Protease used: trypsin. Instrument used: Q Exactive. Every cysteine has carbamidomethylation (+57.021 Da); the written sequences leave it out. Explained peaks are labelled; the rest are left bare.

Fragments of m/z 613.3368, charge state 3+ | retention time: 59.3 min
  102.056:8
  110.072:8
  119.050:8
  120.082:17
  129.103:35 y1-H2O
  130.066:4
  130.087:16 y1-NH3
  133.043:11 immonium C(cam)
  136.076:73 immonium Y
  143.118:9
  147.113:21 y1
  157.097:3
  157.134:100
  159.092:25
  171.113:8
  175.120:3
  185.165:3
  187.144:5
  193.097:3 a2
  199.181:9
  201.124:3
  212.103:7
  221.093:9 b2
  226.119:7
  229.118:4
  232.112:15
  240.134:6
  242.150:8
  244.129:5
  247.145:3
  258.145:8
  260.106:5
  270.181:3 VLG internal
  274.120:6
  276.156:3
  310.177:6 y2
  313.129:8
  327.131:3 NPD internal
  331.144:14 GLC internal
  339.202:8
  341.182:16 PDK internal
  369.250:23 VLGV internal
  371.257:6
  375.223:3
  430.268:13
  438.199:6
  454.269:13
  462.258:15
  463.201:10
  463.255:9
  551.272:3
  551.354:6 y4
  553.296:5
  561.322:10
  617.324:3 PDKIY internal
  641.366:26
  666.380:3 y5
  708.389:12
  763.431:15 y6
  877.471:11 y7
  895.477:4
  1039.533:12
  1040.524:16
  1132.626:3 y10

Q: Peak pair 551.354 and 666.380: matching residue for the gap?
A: The distance between the peaks is 115.026, which fits the residue mass of aspartate (D), 115.027.

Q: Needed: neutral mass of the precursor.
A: 1836.989 Da, i.e. (m/z − 1.00728) × 3.

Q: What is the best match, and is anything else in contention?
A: YGLCVLGVVNPDKIYK (99%)
Another precursor seems to contribute: AIGSWFVSVEK/2 at m/z 611.83, with b3 242.150, y2 276.156, y3 375.223, y4 462.258, y5 561.322, y6 708.389